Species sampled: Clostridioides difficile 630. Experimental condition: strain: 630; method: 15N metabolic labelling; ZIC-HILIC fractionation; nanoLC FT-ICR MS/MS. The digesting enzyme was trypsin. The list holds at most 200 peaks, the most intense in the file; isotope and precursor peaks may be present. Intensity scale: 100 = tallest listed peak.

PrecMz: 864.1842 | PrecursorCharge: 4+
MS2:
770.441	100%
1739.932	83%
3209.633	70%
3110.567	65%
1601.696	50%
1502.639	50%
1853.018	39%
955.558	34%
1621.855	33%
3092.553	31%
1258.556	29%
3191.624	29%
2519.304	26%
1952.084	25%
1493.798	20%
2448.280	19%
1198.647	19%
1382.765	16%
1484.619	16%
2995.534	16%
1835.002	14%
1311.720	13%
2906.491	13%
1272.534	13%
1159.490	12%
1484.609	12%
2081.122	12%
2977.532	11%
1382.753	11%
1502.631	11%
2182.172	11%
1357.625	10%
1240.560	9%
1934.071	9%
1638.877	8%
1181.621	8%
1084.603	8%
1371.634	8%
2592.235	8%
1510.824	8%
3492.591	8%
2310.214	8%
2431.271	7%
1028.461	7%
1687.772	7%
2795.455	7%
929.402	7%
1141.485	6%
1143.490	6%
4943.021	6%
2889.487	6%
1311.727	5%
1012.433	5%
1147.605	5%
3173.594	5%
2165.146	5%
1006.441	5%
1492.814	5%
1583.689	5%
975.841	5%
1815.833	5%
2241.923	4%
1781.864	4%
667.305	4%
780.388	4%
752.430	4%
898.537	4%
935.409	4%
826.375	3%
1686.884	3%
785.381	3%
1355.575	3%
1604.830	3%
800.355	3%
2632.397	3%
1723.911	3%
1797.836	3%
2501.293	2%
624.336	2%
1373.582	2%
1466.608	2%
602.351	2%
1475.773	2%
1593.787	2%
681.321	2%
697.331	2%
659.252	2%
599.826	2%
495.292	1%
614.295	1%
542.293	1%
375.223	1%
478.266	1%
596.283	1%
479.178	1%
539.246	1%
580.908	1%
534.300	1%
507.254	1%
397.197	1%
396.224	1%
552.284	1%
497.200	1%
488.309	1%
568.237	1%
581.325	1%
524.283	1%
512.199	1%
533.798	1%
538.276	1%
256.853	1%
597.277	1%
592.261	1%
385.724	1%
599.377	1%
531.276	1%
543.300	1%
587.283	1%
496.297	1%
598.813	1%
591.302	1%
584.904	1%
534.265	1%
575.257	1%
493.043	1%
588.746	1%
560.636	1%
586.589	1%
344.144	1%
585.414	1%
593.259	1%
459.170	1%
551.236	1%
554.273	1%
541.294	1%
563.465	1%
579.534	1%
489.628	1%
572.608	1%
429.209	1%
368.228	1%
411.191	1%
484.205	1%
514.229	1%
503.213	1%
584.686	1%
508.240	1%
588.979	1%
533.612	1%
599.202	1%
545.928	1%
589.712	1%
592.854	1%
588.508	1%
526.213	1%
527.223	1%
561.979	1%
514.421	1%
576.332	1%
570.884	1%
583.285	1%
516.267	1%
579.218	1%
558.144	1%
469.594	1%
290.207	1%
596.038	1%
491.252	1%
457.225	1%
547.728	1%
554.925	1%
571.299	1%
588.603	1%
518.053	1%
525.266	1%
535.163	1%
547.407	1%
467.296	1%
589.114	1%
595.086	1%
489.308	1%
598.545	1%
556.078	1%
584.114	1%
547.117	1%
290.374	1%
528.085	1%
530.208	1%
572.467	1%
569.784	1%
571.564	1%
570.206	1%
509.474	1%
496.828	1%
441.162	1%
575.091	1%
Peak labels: 375.223 (y3), 488.309 (y4), 602.351 (y5), 770.441 (y7), 385.724 (y7^2), 898.537 (y8), 955.558 (y9), 1084.603 (y10), 1198.647 (y11), 599.826 (y11^2), 1311.727 (y12), 1382.765 (y13), 1510.824 (y14), 1638.877 (y15), 1739.932 (y16), 1853.018 (y17), 1952.084 (y18), 2081.122 (y19), 2182.172 (y20), 2448.280 (y22), 2519.304 (y23), 2632.397 (y24), 2795.455 (y25), 2995.534 (y27), 3110.567 (y28), 3209.633 (y29), 344.144 (b3), 459.170 (b4), 530.208 (b5), 659.252 (b6), 935.409 (b8), 1006.441 (b9), 1143.490 (b10), 1272.534 (b11), 1373.582 (b12), 1502.631 (b13), 1601.696 (b14), 1815.833 (b16), 752.430 (y7-H2O), 533.798 (y10-H2O^2), 1181.621 (y11-NH3), 1492.814 (y14-H2O), 1493.798 (y14-NH3), 1621.855 (y15-NH3), 1835.002 (y17-H2O), 1934.071 (y18-H2O), 2165.146 (y20-NH3), 1147.605 (y21-NH3^2), 2501.293 (y23-H2O), 2906.491 (y26-H2O), 2977.532 (y27-H2O), 3092.553 (y28-H2O), 3191.624 (y29-H2O), 441.162 (b4-H2O), 512.199 (b5-H2O), 1355.575 (b12-H2O), 1484.619 (b13-H2O), 1583.689 (b14-H2O), 396.224 (PANI internal), 429.209 (TQQA internal), 479.178 (DAEY internal), 495.292 (PANIV internal), 497.200 (HETE internal), 624.336 (PANIVE internal), 489.308 (y4+i), 496.297 (PANIV internal+i), 534.300 (y10-H2O^2+i)
Leading candidate: DEVDAEYIAHETEVLTQQALNEGKPANIVEK (prob. 0.99)
Formula: C149H237N39O55
Theoretical neutral mass: 3452.6947 Da
Bond coverage: 26 of 30
Measured neutral mass: 3452.708 Da
Order not fixed by the main ion series: D1-E2, P25-A26, V29-K31